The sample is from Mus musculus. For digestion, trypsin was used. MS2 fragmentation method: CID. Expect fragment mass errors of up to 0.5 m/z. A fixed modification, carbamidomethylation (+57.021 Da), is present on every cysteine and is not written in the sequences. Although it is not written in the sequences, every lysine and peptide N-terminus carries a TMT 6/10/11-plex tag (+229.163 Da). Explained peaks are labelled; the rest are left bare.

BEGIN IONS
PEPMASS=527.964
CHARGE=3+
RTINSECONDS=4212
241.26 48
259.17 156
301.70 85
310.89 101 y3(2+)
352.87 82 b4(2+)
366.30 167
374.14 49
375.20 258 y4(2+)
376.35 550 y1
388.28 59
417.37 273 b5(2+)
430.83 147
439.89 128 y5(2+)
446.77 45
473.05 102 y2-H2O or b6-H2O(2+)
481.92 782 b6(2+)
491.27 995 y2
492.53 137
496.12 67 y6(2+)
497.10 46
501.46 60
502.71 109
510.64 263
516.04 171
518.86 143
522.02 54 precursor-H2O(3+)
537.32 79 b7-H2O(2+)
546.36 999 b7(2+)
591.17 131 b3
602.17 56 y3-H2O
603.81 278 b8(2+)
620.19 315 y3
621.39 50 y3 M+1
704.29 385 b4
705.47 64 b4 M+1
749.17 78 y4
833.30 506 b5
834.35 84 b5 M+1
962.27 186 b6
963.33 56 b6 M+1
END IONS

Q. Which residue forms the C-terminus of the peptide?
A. Residue: lysine (K).

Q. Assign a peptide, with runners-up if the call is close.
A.
  LTFLEEEDK 0.99

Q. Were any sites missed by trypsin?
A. No, none.

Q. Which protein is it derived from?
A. Dipeptidyl peptidase 3 (Dpp3, Q99KK7), residues 424 to 432; the same sequence is also encoded elsewhere (other genes: 1).